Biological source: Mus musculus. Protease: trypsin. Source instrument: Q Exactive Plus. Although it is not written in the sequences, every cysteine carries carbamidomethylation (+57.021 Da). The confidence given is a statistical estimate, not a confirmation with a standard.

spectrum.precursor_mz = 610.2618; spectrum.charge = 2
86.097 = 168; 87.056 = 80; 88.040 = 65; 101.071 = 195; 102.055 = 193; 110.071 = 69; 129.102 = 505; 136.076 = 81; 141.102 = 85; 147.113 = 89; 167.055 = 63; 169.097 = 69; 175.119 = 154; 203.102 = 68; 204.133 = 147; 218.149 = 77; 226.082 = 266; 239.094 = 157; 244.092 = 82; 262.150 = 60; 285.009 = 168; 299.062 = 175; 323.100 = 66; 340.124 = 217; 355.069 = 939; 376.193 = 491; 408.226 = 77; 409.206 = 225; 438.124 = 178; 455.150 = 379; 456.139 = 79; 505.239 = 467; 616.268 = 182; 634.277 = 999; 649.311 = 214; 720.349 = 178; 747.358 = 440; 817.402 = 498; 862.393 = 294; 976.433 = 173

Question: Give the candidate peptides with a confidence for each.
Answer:
  ENNDIEEGGSR | 99%

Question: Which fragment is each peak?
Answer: y1 +R at 175.119 | y2 +S at 262.150 | y4 +GG at 376.193 | y5 +E at 505.239 | y6 +E at 634.277 | y7 +I at 747.358 | y8 +D at 862.393 | y9 +N at 976.433 | b2 +EN at 244.092 | y6-H2O at 616.268 | b2-H2O at 226.082 | b3-H2O at 340.124 | b4-H2O at 455.150 | b4-NH3 at 456.139 | a1 at 102.055 | Imm-L/I at 86.097 | Imm-N at 87.056 | Imm-D at 88.040